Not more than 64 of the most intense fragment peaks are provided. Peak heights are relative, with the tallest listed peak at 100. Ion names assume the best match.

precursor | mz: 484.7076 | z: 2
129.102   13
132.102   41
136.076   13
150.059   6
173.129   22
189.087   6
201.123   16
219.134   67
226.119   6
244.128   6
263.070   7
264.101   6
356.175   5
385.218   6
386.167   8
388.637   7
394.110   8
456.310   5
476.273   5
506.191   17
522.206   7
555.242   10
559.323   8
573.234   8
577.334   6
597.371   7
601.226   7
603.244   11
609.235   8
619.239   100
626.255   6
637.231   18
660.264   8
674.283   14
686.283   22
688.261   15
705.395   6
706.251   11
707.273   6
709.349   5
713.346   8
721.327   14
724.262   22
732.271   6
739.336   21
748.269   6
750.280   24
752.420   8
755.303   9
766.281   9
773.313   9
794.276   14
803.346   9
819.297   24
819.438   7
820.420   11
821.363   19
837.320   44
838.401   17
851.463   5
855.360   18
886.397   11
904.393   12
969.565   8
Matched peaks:
* 132.102 = y1+ +L
* 219.134 = y2+ +S
* 855.360 = y7+
* 619.239 = b5+
* 750.280 = b6+ +M
* 837.320 = b7+ +S
* 201.123 = y2-H2O+
* 555.242 = b5-CH4SO+
* 601.226 = b5-H2O+
* 686.283 = b6-CH4SO+
* 732.271 = b6-H2O+
* 773.313 = b7-CH4SO+
* 819.297 = b7-H2O+
* 394.110 = M[Oxidation]DM internal
* 506.191 = DKM[Oxidation]D internal
* 522.206 = KM[Oxidation]DM internal
Putative peptide: [Acetyl]-ADKM[Oxidation]DMSL
Confidence: 95%
Alternative assignments: none
Elemental formula: C38H65N9O16S2; Mass error: +1.6 ppm; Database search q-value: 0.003; Protein match: THO complex subunit 4 (ALYREF, Q86V81); Organism: Homo sapiens

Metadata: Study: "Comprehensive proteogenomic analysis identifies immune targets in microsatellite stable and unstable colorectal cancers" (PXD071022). Biological source: Homo sapiens. Sample details: material: primary tumor tissue (large intestine); clinical group: colorectal adenocarcinoma; extract: HLA class I peptides (W6/32 immunoprecipitation). The peptides were analyzed without enzymatic digestion. Acquisition was done on Orbitrap Ascend.